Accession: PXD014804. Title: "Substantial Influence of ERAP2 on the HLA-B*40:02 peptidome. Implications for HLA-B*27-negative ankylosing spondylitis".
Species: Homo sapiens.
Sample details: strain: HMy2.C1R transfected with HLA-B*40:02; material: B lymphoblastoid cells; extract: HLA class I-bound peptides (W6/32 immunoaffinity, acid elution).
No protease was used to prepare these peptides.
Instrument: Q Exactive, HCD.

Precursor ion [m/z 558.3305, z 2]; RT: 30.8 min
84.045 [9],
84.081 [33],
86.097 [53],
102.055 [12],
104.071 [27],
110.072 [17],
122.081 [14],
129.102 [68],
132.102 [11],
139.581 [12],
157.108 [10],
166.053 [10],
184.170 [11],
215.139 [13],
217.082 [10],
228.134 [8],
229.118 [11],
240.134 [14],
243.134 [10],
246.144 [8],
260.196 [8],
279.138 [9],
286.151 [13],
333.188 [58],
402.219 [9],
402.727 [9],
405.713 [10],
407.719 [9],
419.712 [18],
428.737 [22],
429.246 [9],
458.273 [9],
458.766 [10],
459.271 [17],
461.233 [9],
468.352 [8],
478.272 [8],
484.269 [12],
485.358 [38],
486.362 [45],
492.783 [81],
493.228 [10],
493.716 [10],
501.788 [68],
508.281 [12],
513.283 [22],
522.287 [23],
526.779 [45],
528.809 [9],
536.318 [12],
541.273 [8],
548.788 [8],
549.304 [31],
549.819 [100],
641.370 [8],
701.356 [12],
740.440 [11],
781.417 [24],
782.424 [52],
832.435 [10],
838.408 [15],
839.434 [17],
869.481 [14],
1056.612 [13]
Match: REARITEKL [high]
PTMs: none
Chemical formula: C47H86N16O15
Theoretical neutral mass: 1114.6459 Da
Matched intensity: 30%
Bonds covered: 4 of 8
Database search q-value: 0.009
Protein: SWI/SNF-related matrix-associated actin-dependent regulator of chromatin subfamily A member 4 (SMARCA4, P51532)
Taxon: Homo sapiens
Assigned peaks: E-H2O immonium (84.045), K-NH3 immonium (84.081), L/I immonium (86.097), E immonium (102.055), y1 (132.102), y2 (260.196), b2 (286.151), b7^2 (428.737), b8-NH3^2 (484.269), b8^2 (492.783), b4 (513.283), precursor-NH3^2 (549.819), b7-NH3 (839.434)